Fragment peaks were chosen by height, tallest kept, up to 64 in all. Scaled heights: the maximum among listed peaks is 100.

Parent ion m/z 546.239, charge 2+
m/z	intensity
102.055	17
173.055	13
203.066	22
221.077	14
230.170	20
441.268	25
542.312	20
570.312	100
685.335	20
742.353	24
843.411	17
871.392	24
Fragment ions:
- 102.06: E immonium
- 173.06: int N(+0.98)G
- 203.07: y2-H2O
- 221.08: y2
- 230.17: whole tag
- 441.27: b3
- 542.31: a4
- 570.31: b4
- 685.34: b5
- 742.35: b6
- 871.39: b7
Possible sequences:
1. (+229.16)-GPGEN(+0.98)GEDS (prob. 99%)
Modified residues: a TMT 6/10/11-plex tag on the N-terminus and deamidation on N5
Molecular formula: C40[13C]4H67N10[15N]O21
Theoretical neutral mass: 1090.4618 Da
Intensity explained: 95%
Backbone bonds with an ion: 5 of 8
Taxon: Mus musculus
Measured neutral mass: 1090.463 Da

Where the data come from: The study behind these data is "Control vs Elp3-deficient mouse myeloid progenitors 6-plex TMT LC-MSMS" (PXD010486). This sample is of Mus musculus origin. Conditions of this sample: material: bone marrow myeloid progenitor cells (Lineage- Sca1- Kit+); genotypes mixed: control (Elp3 floxed) and Elp3-deficient (Elp3 floxed vav-iCre), 3 each. Protease for the digest: trypsin. Spectra from Q Exactive.